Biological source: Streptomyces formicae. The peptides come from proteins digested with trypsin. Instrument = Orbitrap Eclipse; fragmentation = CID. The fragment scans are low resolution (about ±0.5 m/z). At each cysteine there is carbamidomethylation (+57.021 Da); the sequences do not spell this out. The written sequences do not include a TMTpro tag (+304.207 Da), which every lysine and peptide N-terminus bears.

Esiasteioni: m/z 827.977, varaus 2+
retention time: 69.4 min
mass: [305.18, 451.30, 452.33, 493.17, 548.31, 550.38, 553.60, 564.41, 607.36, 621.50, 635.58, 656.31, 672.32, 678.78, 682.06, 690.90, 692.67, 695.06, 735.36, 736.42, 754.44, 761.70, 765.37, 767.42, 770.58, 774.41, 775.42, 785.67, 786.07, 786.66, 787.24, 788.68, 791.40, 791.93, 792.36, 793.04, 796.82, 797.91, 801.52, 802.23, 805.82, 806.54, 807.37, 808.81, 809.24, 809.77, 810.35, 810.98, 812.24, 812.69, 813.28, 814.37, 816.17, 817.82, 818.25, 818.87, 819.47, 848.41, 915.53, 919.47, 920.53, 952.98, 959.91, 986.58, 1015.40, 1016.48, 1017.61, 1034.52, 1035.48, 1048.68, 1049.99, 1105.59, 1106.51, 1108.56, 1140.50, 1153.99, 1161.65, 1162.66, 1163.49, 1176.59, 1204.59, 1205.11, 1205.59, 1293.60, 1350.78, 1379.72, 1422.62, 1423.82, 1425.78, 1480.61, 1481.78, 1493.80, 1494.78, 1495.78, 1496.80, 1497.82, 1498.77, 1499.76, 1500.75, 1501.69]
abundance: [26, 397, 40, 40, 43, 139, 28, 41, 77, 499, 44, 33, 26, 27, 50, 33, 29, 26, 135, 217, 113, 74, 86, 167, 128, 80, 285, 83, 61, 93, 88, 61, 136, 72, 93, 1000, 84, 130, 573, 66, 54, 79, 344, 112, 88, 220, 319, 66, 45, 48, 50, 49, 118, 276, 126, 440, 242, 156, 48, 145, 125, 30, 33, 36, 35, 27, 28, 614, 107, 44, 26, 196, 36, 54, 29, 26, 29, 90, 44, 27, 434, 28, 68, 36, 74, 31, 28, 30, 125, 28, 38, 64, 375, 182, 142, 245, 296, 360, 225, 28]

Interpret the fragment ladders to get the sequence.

The precursor, m/z 827.977 with charge state 2+, has neutral mass 1653.939 Da.

y-ion ladder, read starting at the C-terminus, from H2O plus a proton (19.018):
y1 451.30: +432.28 = K(+304.21)
y2 550.38: +99.08 = V
y3 621.50: +71.12 = A
y4 736.42: +114.92 = D
y5 807.37: +70.95 = A
y6 920.53: +113.16 = L/I
y7 1048.68: +128.15 = Q
y8 1162.66: +113.98 = N
y9 1293.60: +130.94 = M
Last y -> MH+ (whole peptide): 361.35 = G with the terminal +304.21

b ladder as read from the N-terminus, with a proton (1.007) as the base:
b2 493.17: +492.16 = a gap that could be G + M, or S + T, after taking off the terminal +304.21
b3 607.36: +114.19 = N
b4 735.36: +128.00 = Q
b5 848.41: +113.05 = L/I
b6 919.47: +71.06 = A
b7 1034.52: +115.05 = D
b8 1105.59: +71.07 = A
b9 1204.59: +99.00 = V
How far from the last b ion to MH+ minus water? 432.35 = K(+304.21)

The peptide GMNQLADAVK is the match, with a theoretical mass of 1653.937 Da. Note that the steps do not separate L from I.

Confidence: very strong, 99%
Fragment annotation:
| m/z | ion |
|---|---|
| 451.30 | y1 |
| 452.33 | y1 isotope |
| 493.17 | b2 |
| 550.38 | y2 |
| 607.36 | b3 |
| 621.50 | y3 |
| 735.36 | b4 |
| 736.42 | y4 |
| 807.37 | y5 |
| 818.87 | precursor-H2O++ |
| 848.41 | b5 |
| 919.47 | b6 |
| 920.53 | y6 |
| 1034.52 | b7 |
| 1035.48 | b7 isotope |
| 1048.68 | y7 |
| 1105.59 | b8 |
| 1106.51 | b8 isotope |
| 1162.66 | y8 |
| 1163.49 | y8 isotope |
| 1176.59 | a9 |
| 1204.59 | b9 |
| 1293.60 | y9 |